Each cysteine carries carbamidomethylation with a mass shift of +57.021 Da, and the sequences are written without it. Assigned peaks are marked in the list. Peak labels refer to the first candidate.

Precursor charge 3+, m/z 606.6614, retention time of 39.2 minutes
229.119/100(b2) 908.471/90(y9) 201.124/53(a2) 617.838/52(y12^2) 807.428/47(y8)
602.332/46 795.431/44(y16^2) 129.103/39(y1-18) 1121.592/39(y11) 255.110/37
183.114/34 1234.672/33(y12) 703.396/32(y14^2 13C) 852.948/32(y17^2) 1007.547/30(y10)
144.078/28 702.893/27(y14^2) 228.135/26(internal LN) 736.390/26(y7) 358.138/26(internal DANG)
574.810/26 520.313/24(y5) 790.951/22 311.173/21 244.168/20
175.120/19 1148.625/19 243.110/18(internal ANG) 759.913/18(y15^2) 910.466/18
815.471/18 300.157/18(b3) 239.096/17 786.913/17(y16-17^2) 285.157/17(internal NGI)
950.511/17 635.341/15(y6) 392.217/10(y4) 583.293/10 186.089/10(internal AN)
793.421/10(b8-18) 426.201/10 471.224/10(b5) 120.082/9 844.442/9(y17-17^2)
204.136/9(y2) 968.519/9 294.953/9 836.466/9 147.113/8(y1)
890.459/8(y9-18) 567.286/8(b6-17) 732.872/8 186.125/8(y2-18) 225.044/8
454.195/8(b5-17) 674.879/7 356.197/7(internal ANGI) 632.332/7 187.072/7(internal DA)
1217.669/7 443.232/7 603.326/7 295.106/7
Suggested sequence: IDANGILNVTATDKSTGK
Posterior probability: 99%
Other possibilities: n/a
PTMs: none; Chemical formula: C76H132N22O29; Calculated monoisotopic mass: 1816.9531 Da; Share of listed intensity explained: 67%; Bonds covered: 16 of 17; Measured neutral mass: 1816.962 Da; Stretches of unproven order: S15-T16

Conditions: The analysed material came from Homo sapiens. Note that fragmentation was by HCD.